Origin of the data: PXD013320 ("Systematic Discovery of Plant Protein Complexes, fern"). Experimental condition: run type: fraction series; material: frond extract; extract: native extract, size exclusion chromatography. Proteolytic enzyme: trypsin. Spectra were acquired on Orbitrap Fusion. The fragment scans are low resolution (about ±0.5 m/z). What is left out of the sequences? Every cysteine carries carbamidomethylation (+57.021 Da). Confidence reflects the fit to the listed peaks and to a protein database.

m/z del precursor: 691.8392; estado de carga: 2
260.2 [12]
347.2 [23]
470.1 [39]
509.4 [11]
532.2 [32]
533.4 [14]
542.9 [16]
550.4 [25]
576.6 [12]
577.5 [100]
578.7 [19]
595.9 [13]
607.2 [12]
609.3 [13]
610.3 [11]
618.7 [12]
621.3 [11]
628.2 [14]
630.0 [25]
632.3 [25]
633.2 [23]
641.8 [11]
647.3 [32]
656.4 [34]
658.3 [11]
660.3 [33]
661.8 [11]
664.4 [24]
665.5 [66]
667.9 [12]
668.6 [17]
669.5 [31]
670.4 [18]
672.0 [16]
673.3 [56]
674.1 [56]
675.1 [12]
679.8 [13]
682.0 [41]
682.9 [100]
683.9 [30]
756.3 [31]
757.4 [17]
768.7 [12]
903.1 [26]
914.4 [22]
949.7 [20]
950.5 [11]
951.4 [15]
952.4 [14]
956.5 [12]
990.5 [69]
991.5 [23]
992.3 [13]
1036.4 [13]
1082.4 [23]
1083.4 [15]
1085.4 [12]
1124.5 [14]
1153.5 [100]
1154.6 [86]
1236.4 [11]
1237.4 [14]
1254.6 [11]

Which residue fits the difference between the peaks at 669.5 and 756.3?
Gap 86.8: serine (S), residue mass 87.0.

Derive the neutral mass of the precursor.
First m/z − 1.00728, then × 2: 1381.664 Da.

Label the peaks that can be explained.
y2 260.2
y3 347.2
y5 532.2
y5 iso1 533.4
y10^2 577.5
b5-H2O 609.3
y6 669.5
prec-H2O^2 682.9
y7 756.3
y7 iso1 757.4
y9 990.5
y9 iso1 991.5
b9 1036.4
y10 1153.5
y10 iso1 1154.6
b11 1236.4

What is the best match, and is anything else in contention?
1) TQYSFSHNASLK [99%]